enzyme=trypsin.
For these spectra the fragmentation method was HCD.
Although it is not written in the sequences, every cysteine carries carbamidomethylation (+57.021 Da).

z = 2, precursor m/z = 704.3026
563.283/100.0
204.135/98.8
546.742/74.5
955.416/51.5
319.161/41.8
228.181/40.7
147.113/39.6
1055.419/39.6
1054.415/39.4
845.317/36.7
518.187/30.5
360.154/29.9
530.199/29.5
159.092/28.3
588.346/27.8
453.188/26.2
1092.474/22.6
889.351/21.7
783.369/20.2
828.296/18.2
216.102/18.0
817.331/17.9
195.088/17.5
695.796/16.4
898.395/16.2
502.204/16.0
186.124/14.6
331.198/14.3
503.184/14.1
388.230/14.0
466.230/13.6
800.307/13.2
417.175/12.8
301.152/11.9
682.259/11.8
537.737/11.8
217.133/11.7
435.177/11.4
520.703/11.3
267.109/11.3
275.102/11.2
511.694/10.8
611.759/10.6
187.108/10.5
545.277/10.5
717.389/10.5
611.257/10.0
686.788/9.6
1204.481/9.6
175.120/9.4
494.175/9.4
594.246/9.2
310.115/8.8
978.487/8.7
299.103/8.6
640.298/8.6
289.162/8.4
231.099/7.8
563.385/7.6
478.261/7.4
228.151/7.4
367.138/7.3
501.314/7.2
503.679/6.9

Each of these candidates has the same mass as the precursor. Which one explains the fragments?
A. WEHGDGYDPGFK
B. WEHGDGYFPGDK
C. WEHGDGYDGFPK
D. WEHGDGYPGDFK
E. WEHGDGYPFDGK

Best fit: E
b and y ions that find a matching peak: 11 for A, 12 for B, 11 for C, 12 for D and 15 for E.

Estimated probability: 99%
Fragment annotation:
147.113	y1
159.092	Imm-W
186.124	y2-H2O
187.108	y2-NH3
195.088	int HG
204.135	y2
267.109	int EH
301.152	y3-H2O
310.115	int HGD
319.161	y3
360.154	int PFD
367.138	int HGDG
417.175	int PFDG
435.177	b3-H2O
453.188	b3
466.230	y4
537.737	y10-H2O++
545.277	y5-H2O
546.742	y10++
563.283	y5
611.257	y11++
611.759	y11++ M+1
682.259	b6
695.796	precursor-NH3++
783.369	y7
817.331	a7
845.317	b7
898.395	y8
955.416	y9
1092.474	y10
1204.481	b10